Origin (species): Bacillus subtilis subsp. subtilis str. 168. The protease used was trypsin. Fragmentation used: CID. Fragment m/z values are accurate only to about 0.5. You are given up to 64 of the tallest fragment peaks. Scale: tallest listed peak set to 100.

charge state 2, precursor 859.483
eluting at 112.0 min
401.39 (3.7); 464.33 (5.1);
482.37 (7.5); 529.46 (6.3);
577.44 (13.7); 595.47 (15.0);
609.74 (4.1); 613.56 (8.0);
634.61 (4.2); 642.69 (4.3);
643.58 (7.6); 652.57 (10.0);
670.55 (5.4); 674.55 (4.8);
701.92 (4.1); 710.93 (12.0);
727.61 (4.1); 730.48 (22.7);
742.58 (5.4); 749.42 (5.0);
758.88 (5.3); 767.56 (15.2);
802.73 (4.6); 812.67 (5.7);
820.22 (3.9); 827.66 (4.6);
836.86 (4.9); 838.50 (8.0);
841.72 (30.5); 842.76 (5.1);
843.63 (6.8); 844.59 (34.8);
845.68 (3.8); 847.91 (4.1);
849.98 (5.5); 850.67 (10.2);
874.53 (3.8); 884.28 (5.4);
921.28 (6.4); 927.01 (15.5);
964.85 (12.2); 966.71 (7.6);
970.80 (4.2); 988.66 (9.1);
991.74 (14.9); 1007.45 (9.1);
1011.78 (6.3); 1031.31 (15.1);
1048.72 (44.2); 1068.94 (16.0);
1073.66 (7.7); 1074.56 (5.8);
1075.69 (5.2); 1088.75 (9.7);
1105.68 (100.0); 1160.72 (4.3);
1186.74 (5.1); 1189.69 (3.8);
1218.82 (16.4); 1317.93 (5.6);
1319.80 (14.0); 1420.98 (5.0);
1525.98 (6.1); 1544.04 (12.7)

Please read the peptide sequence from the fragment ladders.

The precursor sits at m/z 859.483 with charge 2+, so the neutral mass is 1716.951 Da.

y ladder, starting at 19.018 for water plus a proton, read from the C-terminus:
y ion 401.39: +382.37 = a gap, not read here
y ion 529.46: +128.07 = K/Q
y ion 643.58: +114.12 = N
y ion 730.48: +86.90 = S
y ion 844.59: +114.11 = N
y ion 991.74: +147.15 = F
y ion 1048.72: +56.98 = G
y ion 1105.68: +56.96 = G
y ion 1218.82: +113.14 = L/I
y ion 1319.80: +100.98 = T
y ion 1420.98: +101.18 = T
From: last y ion; to: whole peptide (MH+); difference: 296.98 = a gap (could be C(+57.02) + H, in either order)

b series | from N-terminus | start H+ (1.007):
b ion 613.56: +612.55 = a gap, not read here
b ion 670.55: +56.99 = G
b ion 727.61: +57.06 = G
b ion 874.53: +146.92 = F
b ion 988.66: +114.13 = N
b ion 1075.69: +87.03 = S
b ion 1189.69: +114.00 = N
b ion 1317.93: +128.24 = K/Q
b ion 1544.04: +226.11 = a gap (could be E + P, or L/I + L/I, in either order)
The whole peptide (MH+ - H2O) lies 155.91 above the last b ion, matching R

What the steps support is [296.98 Da]TTLGGFNSN(K/Q)[226.11 Da]R; they leave the rest open. L = Leu or Ile.

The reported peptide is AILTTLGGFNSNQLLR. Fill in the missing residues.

- AIL: calculated 297.205, observed 296.98
- LL: calculated 226.168, observed 226.11
Calculated mass 1716.952 Da; observed 1716.951 Da.

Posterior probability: 99%
Interpreted peaks: y3 at 401.39 | b5-H2O at 482.37 | y4 at 529.46 | b6-H2O at 595.47 | b6 at 613.56 | a7 at 642.69 | y5 at 643.58 | b7-H2O at 652.57 | b7 at 670.55 | y13^2 at 710.93 | b8 at 727.61 | y6 at 730.48 | y14^2 at 767.56 | y7-NH3 at 827.66 | y7 at 844.59 | y7 M+1 at 845.68 | p-H2O^2 at 850.67 | b9 at 874.53 | b10-H2O at 970.80 | b10 at 988.66 | y8 at 991.74 | y9 at 1048.72 | b11 at 1075.69 | y10-NH3 at 1088.75 | y10 at 1105.68 | b12 at 1189.69 | y11 at 1218.82 | b13 at 1317.93 | y12 at 1319.80 | y13 at 1420.98 | b15-H2O at 1525.98 | b15 at 1544.04